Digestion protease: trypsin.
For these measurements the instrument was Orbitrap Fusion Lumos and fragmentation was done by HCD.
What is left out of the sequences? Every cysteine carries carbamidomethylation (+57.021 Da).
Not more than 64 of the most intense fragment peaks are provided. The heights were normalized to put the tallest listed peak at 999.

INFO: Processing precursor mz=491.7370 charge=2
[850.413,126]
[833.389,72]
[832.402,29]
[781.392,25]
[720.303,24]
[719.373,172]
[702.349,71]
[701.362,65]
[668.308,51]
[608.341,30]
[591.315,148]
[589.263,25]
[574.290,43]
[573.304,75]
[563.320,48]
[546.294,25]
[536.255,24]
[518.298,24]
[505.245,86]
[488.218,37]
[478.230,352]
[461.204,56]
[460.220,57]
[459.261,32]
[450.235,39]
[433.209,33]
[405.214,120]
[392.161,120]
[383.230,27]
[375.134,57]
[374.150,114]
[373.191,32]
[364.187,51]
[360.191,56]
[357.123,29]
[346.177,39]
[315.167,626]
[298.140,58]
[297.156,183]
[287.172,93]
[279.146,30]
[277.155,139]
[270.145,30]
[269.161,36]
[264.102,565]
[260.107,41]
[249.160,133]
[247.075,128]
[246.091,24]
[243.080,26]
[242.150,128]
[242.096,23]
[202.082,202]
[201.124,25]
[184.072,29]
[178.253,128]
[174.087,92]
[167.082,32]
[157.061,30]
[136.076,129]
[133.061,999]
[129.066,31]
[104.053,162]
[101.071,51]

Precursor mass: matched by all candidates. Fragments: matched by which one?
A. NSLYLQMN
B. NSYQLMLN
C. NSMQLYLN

A - NSLYLQMN.

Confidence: high
Ions assigned: 101.071 (immonium Q), 104.053 (immonium M), 133.061 (y1), 136.076 (immonium Y), 174.087 (a2), 184.072 (b2-H2O), 201.124 (int(SL)), 202.082 (b2), 242.150 (int(LQ)), 246.091 (y2-H2O), 247.075 (y2-NH3), 249.160 (int(LY-CO)), 260.107 (int(QM)), 264.102 (y2), 277.155 (int(LY)), 287.172 (a3), 297.156 (b3-H2O), 298.140 (b3-NH3), 315.167 (b3), 346.177 (int(SLY-H2O)), 364.187 (int(SLY)), 373.191 (int(LQM)), 374.150 (y3-H2O), 375.134 (y3-NH3), 392.161 (y3), 405.214 (int(YLQ)), 450.235 (a4), 460.220 (b4-H2O), 461.204 (b4-NH3), 478.230 (b4), 488.218 (y4-NH3), 505.245 (y4), 518.298 (int(LYLQ)), 536.255 (int(YLQM)), 563.320 (a5), 573.304 (b5-H2O), 574.290 (b5-NH3), 591.315 (b5), 668.308 (y5), 701.362 (b6-H2O), 702.349 (b6-NH3), 719.373 (b6), 781.392 (y6), 832.402 (b7-H2O), 833.389 (b7-NH3), 850.413 (b7)